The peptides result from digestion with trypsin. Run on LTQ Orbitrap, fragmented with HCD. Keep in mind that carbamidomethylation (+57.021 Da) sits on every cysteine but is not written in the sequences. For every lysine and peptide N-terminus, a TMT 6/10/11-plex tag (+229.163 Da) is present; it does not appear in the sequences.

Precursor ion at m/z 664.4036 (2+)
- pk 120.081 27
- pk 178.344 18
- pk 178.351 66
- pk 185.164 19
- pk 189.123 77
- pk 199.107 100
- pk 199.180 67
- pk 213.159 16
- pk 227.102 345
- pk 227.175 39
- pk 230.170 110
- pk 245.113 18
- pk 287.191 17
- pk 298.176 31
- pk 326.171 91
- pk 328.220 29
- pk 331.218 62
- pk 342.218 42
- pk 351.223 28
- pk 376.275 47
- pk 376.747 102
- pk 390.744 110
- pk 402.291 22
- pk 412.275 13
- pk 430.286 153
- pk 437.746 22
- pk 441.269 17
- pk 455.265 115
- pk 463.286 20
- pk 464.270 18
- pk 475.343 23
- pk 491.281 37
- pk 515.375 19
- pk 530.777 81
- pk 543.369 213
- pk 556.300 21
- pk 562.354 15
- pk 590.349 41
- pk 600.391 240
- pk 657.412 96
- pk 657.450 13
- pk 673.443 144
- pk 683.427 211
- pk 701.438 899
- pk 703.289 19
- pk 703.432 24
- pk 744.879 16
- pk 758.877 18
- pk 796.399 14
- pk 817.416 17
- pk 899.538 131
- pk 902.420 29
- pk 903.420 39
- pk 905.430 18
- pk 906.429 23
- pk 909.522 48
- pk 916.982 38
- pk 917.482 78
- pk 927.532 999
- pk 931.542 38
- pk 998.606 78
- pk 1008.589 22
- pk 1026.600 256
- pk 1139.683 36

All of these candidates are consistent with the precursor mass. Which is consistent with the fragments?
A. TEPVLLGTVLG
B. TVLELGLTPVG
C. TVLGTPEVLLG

The answer is C. Series b and y, matched ions: 3 for A, 3 for B and 9 for C.

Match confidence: 99%
Fragment annotation: {"185.164": "internal-VL-CO", "189.123": "y2", "199.107": "internal-TP", "199.180": "internal-LL-CO", "213.159": "internal-VL", "227.102": "internal-PE", "227.175": "internal-LL", "230.170": "tag ion", "326.171": "internal-PEV", "331.218": "b1", "402.291": "a2", "412.275": "b2-H2O", "430.286": "b2", "515.375": "a3", "543.369": "b3", "600.391": "b4", "673.443": "a5", "683.427": "b5-H2O", "701.438": "b5", "899.538": "a7", "909.522": "b7-H2O", "927.532": "b7", "998.606": "a8", "1008.589": "b8-H2O", "1026.600": "b8", "1139.683": "b9"}